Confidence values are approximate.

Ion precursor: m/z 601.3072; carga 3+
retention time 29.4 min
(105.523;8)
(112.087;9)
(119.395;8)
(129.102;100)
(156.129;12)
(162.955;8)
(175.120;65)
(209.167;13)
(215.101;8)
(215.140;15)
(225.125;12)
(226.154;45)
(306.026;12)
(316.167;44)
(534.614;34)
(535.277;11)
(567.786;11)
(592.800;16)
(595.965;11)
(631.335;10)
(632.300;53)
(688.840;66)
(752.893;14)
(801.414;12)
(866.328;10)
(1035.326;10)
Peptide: EAPKIETSSLDGENRR
Confidence: probable, 90%
Mods: none
Molecular formula: C73H124N24O29
Theoretical neutral mass: 1800.8966 Da
Error: +1.8 ppm
Intensity explained: 59%
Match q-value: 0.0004
Source protein: Nidogen-2 (NID2, Q14112)
Position in protein: 1251-1266
Assignments:
immonium R-NH3 112.087
y1 175.120
internal PK 226.154
y5 2+ 316.167
y14 3+ 534.614
y10 2+ 567.786
y5 631.335
y11 2+ 632.300
y12 2+ 688.840
y13 2+ 752.893
y14 2+ 801.414

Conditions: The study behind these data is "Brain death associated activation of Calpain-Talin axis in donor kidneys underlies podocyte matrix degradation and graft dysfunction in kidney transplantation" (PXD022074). Sample from Homo sapiens. Recorded for this sample: run type: fraction series; material: kidney cortex biopsy, pooled; fraction: gel slice 05. Proteins were proteolysed with trypsin. Instrument of acquisition: Q Exactive HF.